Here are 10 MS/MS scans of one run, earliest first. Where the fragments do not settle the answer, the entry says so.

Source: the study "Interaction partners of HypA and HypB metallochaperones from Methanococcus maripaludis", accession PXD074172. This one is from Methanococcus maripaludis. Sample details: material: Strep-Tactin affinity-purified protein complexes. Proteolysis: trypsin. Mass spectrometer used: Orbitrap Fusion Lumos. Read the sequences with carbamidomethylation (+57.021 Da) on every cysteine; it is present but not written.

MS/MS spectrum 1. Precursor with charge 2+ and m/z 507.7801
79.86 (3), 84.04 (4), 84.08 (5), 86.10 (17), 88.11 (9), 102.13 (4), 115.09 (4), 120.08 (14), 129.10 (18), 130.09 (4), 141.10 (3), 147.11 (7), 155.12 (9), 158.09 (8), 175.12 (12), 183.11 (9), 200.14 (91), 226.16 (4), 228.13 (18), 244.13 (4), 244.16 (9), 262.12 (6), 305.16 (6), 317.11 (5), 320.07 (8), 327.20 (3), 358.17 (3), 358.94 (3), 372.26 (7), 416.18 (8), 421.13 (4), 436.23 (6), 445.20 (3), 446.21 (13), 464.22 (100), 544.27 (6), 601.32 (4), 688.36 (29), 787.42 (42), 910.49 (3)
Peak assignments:
y1	147.11
y2	244.16
y3	372.26
y6	688.36
y7	787.42
b2	228.13
b3	327.20
y1-H2O	129.10
y1-NH3	130.09
y2-H2O	226.16
a2	200.14
internal-DK	244.13
internal-SND	317.11
internal-NDK	358.17
internal-VSND	416.18
internal-SNDK	445.20
imm(K-NH3)	84.08
imm(L/I)	86.10
Top candidate: NIVSNDKPK - 0.99
Elemental formula: C43H75N13O15
Theoretical neutral mass: 1013.5506 Da
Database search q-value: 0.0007

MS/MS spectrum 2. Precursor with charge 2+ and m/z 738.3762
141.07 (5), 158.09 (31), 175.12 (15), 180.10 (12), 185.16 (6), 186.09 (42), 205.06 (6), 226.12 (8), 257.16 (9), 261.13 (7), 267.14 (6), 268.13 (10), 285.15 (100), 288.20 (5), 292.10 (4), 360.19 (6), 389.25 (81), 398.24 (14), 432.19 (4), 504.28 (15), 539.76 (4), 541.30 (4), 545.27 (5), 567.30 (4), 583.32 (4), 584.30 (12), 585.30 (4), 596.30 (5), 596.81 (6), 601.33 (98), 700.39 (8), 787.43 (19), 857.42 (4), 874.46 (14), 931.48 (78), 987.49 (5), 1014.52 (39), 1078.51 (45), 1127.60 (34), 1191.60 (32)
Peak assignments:
y1	175.12
y2	288.20
y3	389.25
y4	504.28
y5	601.33
y6	700.39
y7	787.43
y8	874.46
y9	931.48
y10	1078.51
y10(2+)	539.76
y11	1191.60
y11(2+)	596.30
b2	186.09
b3	285.15
b4	398.24
b5	545.27
y5-H2O	583.32
y5-NH3	584.30
y10-CH4SO	1014.52
y11-CH4SO	1127.60
b3-H2O	267.14
b3-NH3	268.13
b9-H2O	857.42
a2	158.09
a3	257.16
internal-M(ox)G	205.06
internal-IM(ox)	261.13
internal-M(ox)GS	292.10
internal-VIM(ox)	360.19
y11(2+)+i	596.81
Top candidate: NAVIM(ox)GSSVPDTLR - 0.99
Elemental formula: C61H106N18O22S
Theoretical neutral mass: 1474.7450 Da
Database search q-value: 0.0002

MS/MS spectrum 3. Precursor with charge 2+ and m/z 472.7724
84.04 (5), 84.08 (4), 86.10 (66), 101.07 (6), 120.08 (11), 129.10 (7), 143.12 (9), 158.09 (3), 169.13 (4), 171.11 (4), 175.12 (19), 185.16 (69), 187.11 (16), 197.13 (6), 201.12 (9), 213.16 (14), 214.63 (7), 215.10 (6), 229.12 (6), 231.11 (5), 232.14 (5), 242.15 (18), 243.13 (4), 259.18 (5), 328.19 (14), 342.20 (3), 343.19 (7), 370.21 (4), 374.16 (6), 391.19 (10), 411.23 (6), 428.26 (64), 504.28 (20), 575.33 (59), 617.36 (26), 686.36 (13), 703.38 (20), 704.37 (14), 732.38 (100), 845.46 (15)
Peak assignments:
y1	175.12
y3	391.19
y4	504.28
y5	617.36
y6	732.38
y7	845.46
b2	213.16
b3	328.19
y1-NH3	158.09
y3-NH3	374.16
a2	185.16
internal-LS	201.12
internal-ID	229.12
internal-IDI	342.20
imm(E-H2O)	84.04
imm(L/I)	86.10
Top candidate: VIDILSER - 0.99
Elemental formula: C41H73N11O14
Theoretical neutral mass: 943.5338 Da
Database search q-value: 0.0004

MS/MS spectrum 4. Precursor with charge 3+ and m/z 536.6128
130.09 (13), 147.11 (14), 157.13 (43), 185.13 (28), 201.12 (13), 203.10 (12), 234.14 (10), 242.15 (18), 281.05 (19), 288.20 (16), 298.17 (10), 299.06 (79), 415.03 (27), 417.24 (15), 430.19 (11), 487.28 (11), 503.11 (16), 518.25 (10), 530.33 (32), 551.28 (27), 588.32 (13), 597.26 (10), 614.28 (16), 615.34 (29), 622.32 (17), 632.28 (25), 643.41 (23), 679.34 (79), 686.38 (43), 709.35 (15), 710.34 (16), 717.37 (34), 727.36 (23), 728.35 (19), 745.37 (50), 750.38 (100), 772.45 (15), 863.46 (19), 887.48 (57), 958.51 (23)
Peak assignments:
y1	147.11
y2	234.14
y5	551.28
y6	622.32
y7	679.34
y8	750.38
y9	863.46
b2	203.10
b6	632.28
b7	745.37
y1-NH3	130.09
y5-CH4SO	487.28
y7-CH4SO	615.34
y8-CH4SO	686.38
b3-H2O	298.17
b6-H2O	614.28
b7-H2O	727.36
b7-NH3	728.35
a7	717.37
internal-LA-CO	157.13
internal-LA	185.13
internal-LS	201.12
internal-LAG	242.15
internal-LSDN	430.19
Top candidate: TTLSDNLLAGAGM(ox)ISK - 0.99
Elemental formula: C67H118N18O25S
Theoretical neutral mass: 1606.8236 Da
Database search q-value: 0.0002

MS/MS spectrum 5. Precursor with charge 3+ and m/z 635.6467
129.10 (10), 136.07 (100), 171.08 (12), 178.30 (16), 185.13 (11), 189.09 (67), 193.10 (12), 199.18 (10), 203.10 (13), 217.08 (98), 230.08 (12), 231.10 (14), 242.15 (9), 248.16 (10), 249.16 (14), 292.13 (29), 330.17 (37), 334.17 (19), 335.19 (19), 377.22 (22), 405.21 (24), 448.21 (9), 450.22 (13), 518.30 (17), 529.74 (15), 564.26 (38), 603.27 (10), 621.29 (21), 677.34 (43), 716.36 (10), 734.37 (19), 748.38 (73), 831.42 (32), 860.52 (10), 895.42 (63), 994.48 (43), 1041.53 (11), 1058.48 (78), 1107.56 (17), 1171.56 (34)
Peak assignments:
y2	248.16
y3	335.19
y4	450.22
y5	564.26
y6	677.34
y7	748.38
y8	895.42
y8(2+)	448.21
y9	1058.48
y9(2+)	529.74
y10	1171.56
b2	217.08
b3	330.17
b6	621.29
b7	734.37
y1-H2O	129.10
y8-CH4SO	831.42
y9-CH4SO	994.48
y10-CH4SO	1107.56
b6-H2O	603.27
b7-H2O	716.36
a2	189.09
internal-IA	185.13
internal-IAG	242.15
internal-AGY	292.13
internal-GYL	334.17
internal-IAGY	405.21
imm(Y)	136.07
Top candidate: SEIAGYLLYM(ox)ALNDSTK - 0.99
Elemental formula: C84H133N19O29S
Theoretical neutral mass: 1903.9237 Da
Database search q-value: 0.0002

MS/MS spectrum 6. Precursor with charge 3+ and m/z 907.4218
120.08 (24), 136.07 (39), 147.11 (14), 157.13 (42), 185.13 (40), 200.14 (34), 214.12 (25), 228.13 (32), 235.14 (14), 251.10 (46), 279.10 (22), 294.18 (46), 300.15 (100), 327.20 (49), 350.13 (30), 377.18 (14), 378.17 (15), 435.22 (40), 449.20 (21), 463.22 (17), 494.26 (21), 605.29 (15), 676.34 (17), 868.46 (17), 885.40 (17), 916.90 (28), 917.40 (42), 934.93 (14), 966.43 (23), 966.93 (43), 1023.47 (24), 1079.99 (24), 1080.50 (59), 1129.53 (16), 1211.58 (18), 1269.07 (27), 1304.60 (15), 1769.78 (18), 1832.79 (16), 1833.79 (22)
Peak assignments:
y1	147.11
y2	294.18
y4	494.26
y7	868.46
y10	1211.58
y15	1832.79
y15(2+)	916.90
y16(2+)	966.43
y18(2+)	1079.99
y19(2+)	1129.53
b2	185.13
b3	300.15
b4	463.22
a2	157.13
a4	435.22
internal-NL-CO	200.14
internal-VN	214.12
internal-NL	228.13
internal-DY-CO	251.10
internal-DY	279.10
internal-VNL	327.20
internal-ADY	350.13
internal-YVN	377.18
internal-ADYV	449.20
imm(F)	120.08
imm(Y)	136.07
y15(2+)+i	917.40
y16(2+)+i	966.93
y18(2+)+i	1080.50
y15+i	1833.79
Top candidate: IADYVNLVFDDEDDLDKM(ox)VAEFK - 0.99
Elemental formula: C121H182N26O43S
Theoretical neutral mass: 2719.2575 Da
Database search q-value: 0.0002

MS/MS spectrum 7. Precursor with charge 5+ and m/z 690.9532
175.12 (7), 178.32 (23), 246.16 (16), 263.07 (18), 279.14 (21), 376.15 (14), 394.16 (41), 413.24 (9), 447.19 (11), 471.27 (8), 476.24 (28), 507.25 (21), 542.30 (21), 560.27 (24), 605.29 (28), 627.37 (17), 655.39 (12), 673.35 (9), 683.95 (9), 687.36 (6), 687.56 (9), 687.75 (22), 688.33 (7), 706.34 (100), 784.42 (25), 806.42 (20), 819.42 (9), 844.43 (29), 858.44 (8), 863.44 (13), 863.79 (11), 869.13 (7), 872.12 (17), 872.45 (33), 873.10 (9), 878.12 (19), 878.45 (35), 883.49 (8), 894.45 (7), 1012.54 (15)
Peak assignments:
y1	175.12
y2	246.16
y4	476.24
y5	605.29
y6	706.34
y7	819.42
b4	471.27
b5	542.30
b6	655.39
b7	784.42
b8	883.49
b9	1012.54
b21(3+)	806.42
b22(3+)	844.43
b23(3+)	878.12
y6-H2O	688.33
precursor-H2O(5+)	687.36
precursor-NH3(5+)	687.56
precursor(4+)	863.44
internal-ALEV	413.24
precursor-NH3(5+)+i	687.75
b23(3+)+i	878.45
Top candidate: RTVNALEVELQAQHNLRDSLENTLTETEAR - 0.90
Elemental formula: C143H240N46O53
Theoretical neutral mass: 3449.7499 Da
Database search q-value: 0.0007

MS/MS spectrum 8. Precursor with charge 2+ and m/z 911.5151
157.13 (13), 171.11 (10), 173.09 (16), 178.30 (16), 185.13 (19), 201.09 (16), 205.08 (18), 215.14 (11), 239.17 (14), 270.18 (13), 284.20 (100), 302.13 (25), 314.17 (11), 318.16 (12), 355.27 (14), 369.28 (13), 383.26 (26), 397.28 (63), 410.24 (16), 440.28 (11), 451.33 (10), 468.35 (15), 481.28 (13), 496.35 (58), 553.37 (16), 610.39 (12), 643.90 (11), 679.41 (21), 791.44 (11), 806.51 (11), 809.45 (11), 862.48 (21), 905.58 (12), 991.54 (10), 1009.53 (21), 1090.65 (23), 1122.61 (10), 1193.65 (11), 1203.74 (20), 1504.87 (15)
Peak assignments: no assignments
Top candidate: no confident match

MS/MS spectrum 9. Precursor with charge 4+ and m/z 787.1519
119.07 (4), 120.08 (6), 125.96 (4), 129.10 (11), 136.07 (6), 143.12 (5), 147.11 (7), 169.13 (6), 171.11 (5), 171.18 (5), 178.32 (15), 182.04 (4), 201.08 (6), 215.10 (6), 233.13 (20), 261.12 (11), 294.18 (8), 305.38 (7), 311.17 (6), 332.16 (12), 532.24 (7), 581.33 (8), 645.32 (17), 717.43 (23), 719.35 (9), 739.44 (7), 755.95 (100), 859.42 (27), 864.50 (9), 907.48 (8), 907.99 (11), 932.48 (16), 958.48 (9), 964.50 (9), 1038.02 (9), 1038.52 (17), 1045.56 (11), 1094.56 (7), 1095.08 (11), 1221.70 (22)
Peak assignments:
y1	147.11
y2	294.18
y6	717.43
y7	864.50
y10	1221.70
y17(2+)	964.50
y18(2+)	1038.02
y19(2+)	1094.56
b2	261.12
b3	332.16
b5	532.24
b6	645.32
b8	859.42
b9	958.48
y1-H2O	129.10
b6-CH4SO	581.33
a2	233.13
internal-AE	201.08
internal-VD	215.10
internal-PNV	311.17
imm(F)	120.08
imm(Y)	136.07
y18(2+)+i	1038.52
Top candidate: M(ox)IAEALVDVLM(ox)DGDAYGKPFLFPNVIFK - 0.90
Elemental formula: C147H225N31O41S2
Theoretical neutral mass: 3144.5916 Da
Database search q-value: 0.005

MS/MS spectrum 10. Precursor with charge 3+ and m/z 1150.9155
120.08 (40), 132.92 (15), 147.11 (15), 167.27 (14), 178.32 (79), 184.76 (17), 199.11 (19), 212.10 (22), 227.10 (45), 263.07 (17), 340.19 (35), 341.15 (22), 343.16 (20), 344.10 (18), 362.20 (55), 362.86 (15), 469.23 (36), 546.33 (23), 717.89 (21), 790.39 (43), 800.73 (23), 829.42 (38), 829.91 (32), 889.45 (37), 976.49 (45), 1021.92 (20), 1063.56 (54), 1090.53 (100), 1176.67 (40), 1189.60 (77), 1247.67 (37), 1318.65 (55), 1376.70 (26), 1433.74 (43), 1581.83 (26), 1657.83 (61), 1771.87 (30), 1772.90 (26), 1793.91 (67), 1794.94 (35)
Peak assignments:
y1	147.11
y4	362.20
y6	546.33
y8	790.39
y9	889.45
y10	976.49
y11	1090.53
y12	1189.60
y13	1318.65
y16	1657.83
y16(2+)	829.42
y17	1771.87
b9	1063.56
b10	1176.67
b11	1247.67
b13	1433.74
b16	1793.91
internal-NP	212.10
internal-PE	227.10
internal-PIE	340.19
internal-NPE	341.15
internal-EVN	343.16
internal-PIEE	469.23
imm(F)	120.08
Top candidate: (pyro)-QILEKPIEELAEGFVNPELEVNSVEDAISGAK - 0.90
Elemental formula: C153H244N36O54
Theoretical neutral mass: 3449.7454 Da
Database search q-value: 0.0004